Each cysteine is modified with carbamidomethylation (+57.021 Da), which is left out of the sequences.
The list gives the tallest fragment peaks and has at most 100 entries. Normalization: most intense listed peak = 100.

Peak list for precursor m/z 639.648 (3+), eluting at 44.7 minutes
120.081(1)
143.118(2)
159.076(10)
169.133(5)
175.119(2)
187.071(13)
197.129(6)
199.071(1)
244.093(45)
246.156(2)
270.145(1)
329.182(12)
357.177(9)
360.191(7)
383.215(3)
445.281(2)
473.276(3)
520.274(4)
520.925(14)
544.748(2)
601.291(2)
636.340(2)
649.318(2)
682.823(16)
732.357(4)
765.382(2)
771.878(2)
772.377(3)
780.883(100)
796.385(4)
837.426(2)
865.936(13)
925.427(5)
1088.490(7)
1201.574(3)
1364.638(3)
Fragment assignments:
mz,ion
175.119,y1
246.156,y2
383.215,y3
520.274,y4
649.318,y5
796.385,y6
925.427,y7
1088.490,y8
544.748,y8++
1201.574,y9
601.291,y9++
1364.638,y10
682.823,y10++
732.357,y11++
780.883,y12++
837.426,y13++
865.936,y14++
187.071,b2
244.093,b3
357.177,b4
771.878,y12-H2O++
772.377,y12-NH3++
159.076,a2
329.182,a4
169.133,internal PV-CO
197.129,internal PV
360.191,internal PVY
473.276,internal LPVY
636.340,internal PVYLY
765.382,internal PVYLYE
120.081,immonium F
Assignment: DAGLPVYLYEFEHHAR (almost certain, 99%)
PTMs: none
Molecular formula: C89H125N23O25
Calculated monoisotopic mass: 1915.9217 Da
Cleavages seen: 14 of 15
Neutral mass: 1915.922 Da

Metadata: Conditions of this sample: run type: standard. Fragmentation type: HCD. Source: synthetic peptides.